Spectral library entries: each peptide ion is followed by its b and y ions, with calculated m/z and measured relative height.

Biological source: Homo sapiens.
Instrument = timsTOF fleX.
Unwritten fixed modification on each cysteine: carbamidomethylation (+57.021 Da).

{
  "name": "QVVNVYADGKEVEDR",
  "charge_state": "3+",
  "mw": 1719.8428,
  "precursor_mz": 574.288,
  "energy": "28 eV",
  "peakList": {"591.275": [100, "y10²⁺"], "640.810": [86, "y11²⁺"], "416.712": [83, "y7²⁺"], "697.831": [82, "y12²⁺"], "647.299": [69, "y5"], "747.365": [68, "y13²⁺"], "509.744": [66, "y9²⁺"], "832.416": [58, "y7"], "796.899": [54, "y14²⁺"], "703.377": [52, "b6"], "775.394": [52, "y6"], "537.783": [45, "b10²⁺"], "327.203": [42, "b3"], "947.443": [9, "y8"]}
}

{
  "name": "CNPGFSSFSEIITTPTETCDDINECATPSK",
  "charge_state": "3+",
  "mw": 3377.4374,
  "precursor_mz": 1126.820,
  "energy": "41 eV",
  "peakList": {"919.383": [100, "y16²⁺"], "331.198": [47, "y3"], "576.224": [41, "b5"], "1076.972": [35, "y19²⁺"], "1541.694": [33, "b14"], "969.906": [26, "y17²⁺"], "663.313": [22, "y6"], "1020.430": [22, "y18²⁺"], "1113.431": [21, "b10"], "432.245": [18, "y4"], "1358.602": [18, "y24²⁺"], "1339.599": [17, "b12"], "792.356": [17, "y7"], "755.811": [17, "y13²⁺"], "1134.510": [16, "y10"], "429.155": [16, "b4"], "906.399": [16, "y8"], "663.255": [15, "b6"], "1249.536": [15, "y11"], "820.332": [15, "y14²⁺"], "1402.118": [15, "y25²⁺"], "1241.552": [13, "y22²⁺"], "1510.615": [13, "y13"], "275.081": [12, "b2"], "897.356": [12, "b8"], "705.287": [11, "y12²⁺"], "1133.514": [11, "y20²⁺"], "1440.646": [10, "b13"], "1552.689": [10, "y28²⁺"], "750.288": [9, "b7"], "1409.567": [9, "y12"], "1226.515": [7, "b11"], "984.388": [5, "b9"], "503.282": [5, "y5"]}
}

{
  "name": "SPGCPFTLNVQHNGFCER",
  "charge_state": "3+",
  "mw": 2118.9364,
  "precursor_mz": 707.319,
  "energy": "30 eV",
  "peakList": {"859.907": [100, "y14²⁺"], "737.846": [92, "y12²⁺"], "860.397": [90, "b8"], "460.196": [79, "y7²⁺"], "669.817": [77, "b12²⁺"], "1073.508": [65, "b10"], "402.144": [62, "b4"], "611.261": [57, "y4"], "687.323": [56, "y11²⁺"], "668.282": [50, "y5"], "1047.443": [49, "y8"], "782.325": [47, "y6"], "968.433": [47, "y16²⁺"], "1201.567": [40, "b11"], "919.384": [27, "y7"]}
}

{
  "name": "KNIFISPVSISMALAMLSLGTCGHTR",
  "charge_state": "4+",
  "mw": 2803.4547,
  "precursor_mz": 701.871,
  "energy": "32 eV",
  "peakList": {"551.277": [100, "y10²⁺"], "703.414": [79, "b6"], "630.278": [75, "y5"], "616.797": [63, "y11²⁺"], "652.316": [62, "y12²⁺"], "744.377": [58, "y14²⁺"], "708.858": [57, "y13²⁺"], "659.365": [56, "b12²⁺"], "493.787": [56, "b9²⁺"], "394.677": [55, "y7²⁺"], "413.226": [53, "y3"], "986.567": [51, "b9"], "366.166": [49, "y6²⁺"], "809.897": [46, "y15²⁺"], "550.329": [44, "b10²⁺"], "616.382": [44, "b5"], "593.845": [44, "b11²⁺"], "852.465": [43, "b16²⁺"], "1099.651": [42, "b10"], "988.463": [41, "y9"], "494.735": [41, "y9²⁺"], "853.413": [38, "y16²⁺"], "503.298": [37, "b4"], "731.325": [37, "y6"], "400.737": [36, "b7²⁺"], "1101.547": [36, "y10"], "1303.625": [32, "y12"], "788.347": [31, "y7"], "899.535": [30, "b8"], "952.523": [28, "b18²⁺"], "356.229": [27, "b3"], "694.884": [27, "b13²⁺"], "953.471": [27, "y18²⁺"], "1186.683": [20, "b11"], "276.167": [19, "y2"], "901.431": [17, "y8"]}
}

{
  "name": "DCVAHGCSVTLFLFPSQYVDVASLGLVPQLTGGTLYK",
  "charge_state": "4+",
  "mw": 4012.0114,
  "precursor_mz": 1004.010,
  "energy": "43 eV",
  "peakList": {"1203.649": [100, "y23²⁺"], "739.398": [83, "y7"], "1347.582": [78, "b12"], "539.301": [75, "y10²⁺"], "600.760": [70, "b11²⁺"], "1077.594": [67, "y10"], "588.835": [64, "y11²⁺"], "1346.768": [50, "y13"], "1087.430": [46, "b10"], "1289.746": [39, "y12"], "980.541": [38, "y9"], "1176.662": [34, "y11"], "887.313": [31, "b8"], "674.295": [24, "b12²⁺"], "1362.643": [22, "b25²⁺"], "1607.734": [10, "b14"]}
}

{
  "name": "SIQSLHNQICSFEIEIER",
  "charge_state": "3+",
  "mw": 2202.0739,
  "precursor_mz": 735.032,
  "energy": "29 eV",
  "peakList": {"591.290": [100, "b10²⁺"], "454.733": [79, "b8²⁺"], "788.415": [78, "y6"], "329.182": [74, "b3"], "511.275": [74, "b9²⁺"], "591.777": [74, "y9²⁺"], "935.483": [68, "y7"], "772.862": [65, "b13²⁺"], "1021.543": [64, "b9"], "330.190": [64, "y5²⁺"], "634.806": [60, "b11²⁺"], "648.319": [59, "y10²⁺"], "829.404": [59, "b14²⁺"], "468.245": [53, "y7²⁺"], "1001.986": [53, "y16²⁺"], "304.162": [52, "y2"], "1014.988": [51, "b17²⁺"], "950.467": [50, "b16²⁺"], "708.340": [48, "b12²⁺"], "1182.546": [46, "y9"], "659.372": [44, "y5"], "908.458": [44, "b8"], "937.957": [43, "y15²⁺"], "546.288": [36, "y4"], "417.246": [32, "y3"], "894.441": [27, "y14²⁺"], "1022.515": [27, "y8"], "1544.716": [9, "b13"]}
}

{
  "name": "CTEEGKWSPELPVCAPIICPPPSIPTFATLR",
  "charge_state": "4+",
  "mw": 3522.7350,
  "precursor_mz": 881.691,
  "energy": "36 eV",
  "peakList": {"648.869": [100, "y12²⁺"], "1114.513": [33, "b19²⁺"], "728.884": [32, "y13²⁺"], "872.887": [28, "b15²⁺"], "1104.089": [24, "y20²⁺"], "1034.498": [22, "b18²⁺"], "890.495": [21, "y16²⁺"], "805.457": [21, "y7"], "262.086": [21, "b2"], "602.751": [19, "b10²⁺"], "977.956": [18, "b17²⁺"], "551.816": [17, "y10²⁺"], "1199.678": [16, "y11"], "926.013": [15, "y17²⁺"], "1006.029": [14, "y18²⁺"], "600.343": [14, "y11²⁺"], "403.232": [14, "y7²⁺"], "1055.563": [14, "y19²⁺"], "1102.625": [13, "y10"], "837.369": [13, "b14²⁺"], "538.229": [12, "b9²⁺"], "659.293": [12, "b11²⁺"], "757.353": [11, "b13²⁺"], "707.819": [11, "b12²⁺"], "918.541": [11, "y8"], "489.703": [10, "b8²⁺"], "1317.578": [10, "b11"], "304.182": [10, "y5²⁺"], "921.413": [10, "b16²⁺"], "1296.731": [10, "y12"], "1360.150": [10, "b24²⁺"], "785.427": [9, "y14²⁺"], "1456.762": [9, "y13"], "577.192": [9, "b5"], "391.128": [9, "b3"], "891.367": [8, "b7"], "1160.631": [7, "y21²⁺"], "1075.451": [6, "b9"], "708.404": [4, "y6"], "1005.573": [4, "y9"], "978.399": [4, "b8"], "705.287": [3, "b6"], "1204.494": [3, "b10"], "1317.195": [3, "y24²⁺"]}
}

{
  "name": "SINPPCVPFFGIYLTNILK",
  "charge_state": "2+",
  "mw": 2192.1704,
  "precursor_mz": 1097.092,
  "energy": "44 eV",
  "peakList": {"487.324": [100, "y4"], "588.372": [89, "y5"], "315.166": [68, "b3"], "768.371": [66, "b7"], "1329.666": [64, "b12"], "509.272": [45, "b5"], "1159.560": [44, "b10"], "1216.582": [44, "b11"], "1034.625": [40, "y9"], "669.302": [36, "b6"], "412.219": [31, "b4"], "864.519": [21, "y7"], "1524.882": [16, "y13"], "1181.693": [9, "y10"], "1425.814": [8, "y12"]}
}

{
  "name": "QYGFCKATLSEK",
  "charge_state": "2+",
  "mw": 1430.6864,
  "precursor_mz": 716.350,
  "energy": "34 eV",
  "peakList": {"292.129": [100, "b2"], "363.187": [69, "y3"], "476.271": [53, "y4"], "1069.514": [49, "b9"], "577.319": [47, "y5"], "936.482": [46, "y8"], "855.382": [41, "b7"], "776.451": [33, "y7"], "648.356": [32, "y6"], "956.429": [30, "b8"], "276.155": [29, "y2"], "1156.546": [28, "b10"], "496.219": [26, "b4"], "1140.572": [7, "y10"], "1083.550": [6, "y9"], "1303.635": [6, "y11"]}
}

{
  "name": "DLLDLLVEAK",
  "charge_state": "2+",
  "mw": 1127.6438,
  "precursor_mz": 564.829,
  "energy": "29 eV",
  "peakList": {"900.540": [100, "y8"], "787.456": [79, "y7"], "457.229": [60, "b4"], "559.345": [36, "y5"], "672.429": [35, "y6"], "446.261": [33, "y4"], "229.118": [28, "b2"], "570.313": [26, "b5"], "782.466": [24, "b7"], "683.397": [18, "b6"], "347.193": [4, "y3"]}
}

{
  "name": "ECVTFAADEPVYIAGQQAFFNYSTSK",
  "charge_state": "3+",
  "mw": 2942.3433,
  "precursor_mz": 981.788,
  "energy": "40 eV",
  "peakList": {"1382.593": [100, "b12"], "779.339": [68, "b7"], "862.918": [62, "y15²⁺"], "389.149": [58, "b3"], "960.978": [50, "y17²⁺"], "1154.050": [50, "y21²⁺"], "1227.584": [50, "y22²⁺"], "699.331": [47, "y6"], "1219.530": [46, "b11"], "993.468": [44, "y8"], "1023.409": [44, "b9"], "637.265": [42, "b5"], "1118.531": [41, "y20²⁺"], "1064.505": [35, "y9"], "846.399": [32, "y7"], "585.288": [23, "y5"], "894.366": [23, "b8"], "1377.643": [23, "y12"], "708.302": [19, "b6"], "490.197": [16, "b4"], "1448.680": [16, "y13"], "1192.563": [8, "y10"]}
}

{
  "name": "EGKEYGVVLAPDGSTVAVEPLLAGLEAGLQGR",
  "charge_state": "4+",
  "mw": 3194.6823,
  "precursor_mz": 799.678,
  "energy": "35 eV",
  "peakList": {"647.878": [100, "y13²⁺"], "730.384": [86, "y7"], "530.305": [71, "y5"], "488.261": [44, "b9²⁺"], "486.267": [44, "y10²⁺"], "900.490": [42, "y9"], "1113.089": [39, "b22²⁺"], "601.342": [38, "y6"], "1177.118": [37, "b24²⁺"], "801.904": [37, "b16²⁺"], "763.362": [37, "b7"], "1075.576": [36, "y22²⁺"], "971.527": [35, "y10"], "360.199": [33, "y3"], "431.719": [33, "b8²⁺"], "1233.660": [33, "b25²⁺"], "951.478": [31, "b19²⁺"], "797.452": [30, "y16²⁺"], "523.779": [29, "b10²⁺"], "473.283": [25, "y4"], "862.430": [25, "b8"], "1046.552": [25, "b10"], "975.515": [23, "b9"], "607.272": [22, "b5"], "1197.695": [19, "y12"], "837.423": [17, "b17²⁺"], "1602.801": [17, "b16"], "1056.547": [10, "b21²⁺"], "664.294": [5, "b6"], "843.468": [4, "y8"], "1084.611": [4, "y11"], "1294.748": [4, "y13"]}
}

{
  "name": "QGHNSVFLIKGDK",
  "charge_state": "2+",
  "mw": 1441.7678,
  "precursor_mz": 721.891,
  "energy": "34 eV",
  "peakList": {"447.256": [100, "y4"], "560.340": [90, "y5"], "820.493": [88, "y7"], "323.146": [75, "b3"], "623.290": [70, "b6"], "1006.593": [66, "y9"], "1120.636": [61, "y10"], "996.526": [53, "b9"], "770.358": [49, "b7"], "919.561": [42, "y8"], "883.442": [39, "b8"], "319.161": [38, "y3"], "673.424": [37, "y6"], "524.221": [22, "b5"], "437.189": [20, "b4"], "262.140": [18, "y2"], "1181.643": [14, "b11"], "1124.621": [11, "b10"], "1257.695": [10, "y11"], "1314.716": [6, "y12"], "1296.670": [4, "b12"]}
}